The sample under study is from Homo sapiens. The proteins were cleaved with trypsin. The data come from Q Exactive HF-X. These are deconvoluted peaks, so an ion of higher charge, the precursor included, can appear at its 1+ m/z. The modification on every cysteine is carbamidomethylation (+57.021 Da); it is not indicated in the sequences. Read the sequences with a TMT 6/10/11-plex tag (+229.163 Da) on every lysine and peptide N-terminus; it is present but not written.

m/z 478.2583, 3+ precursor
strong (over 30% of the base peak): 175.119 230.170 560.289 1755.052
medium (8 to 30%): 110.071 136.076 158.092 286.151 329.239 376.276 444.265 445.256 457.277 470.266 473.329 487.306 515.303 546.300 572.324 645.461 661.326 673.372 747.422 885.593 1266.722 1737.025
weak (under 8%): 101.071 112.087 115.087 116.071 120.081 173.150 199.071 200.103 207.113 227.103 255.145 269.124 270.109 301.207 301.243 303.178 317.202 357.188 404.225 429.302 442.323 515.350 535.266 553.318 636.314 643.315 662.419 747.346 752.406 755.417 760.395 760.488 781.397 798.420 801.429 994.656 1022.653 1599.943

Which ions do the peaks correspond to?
{"175.12": "y1 +R", "303.18": "y2 +Q", "546.30": "y5 +TAA", "661.33": "y6 +D", "760.40": "y7 +V", "317.20": "b1 +S", "560.29": "b3 +QD", "673.37": "b4 +L", "158.09": "y1-NH3", "286.15": "y2-NH3", "357.19": "y3-NH3", "643.32": "y6-H2O", "755.42": "b5-NH3", "101.07": "Imm-Q", "112.09": "Imm-R-NH3", "230.17": "whole tag"}

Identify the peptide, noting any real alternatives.
SQDLVDTAAQR
Conf.: near certain, 99%
Lower-ranked matches: nothing close

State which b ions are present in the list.
b1, b3 and b4.

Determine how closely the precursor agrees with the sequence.
Calculated m/z: 478.2580; error: +0.7 ppm.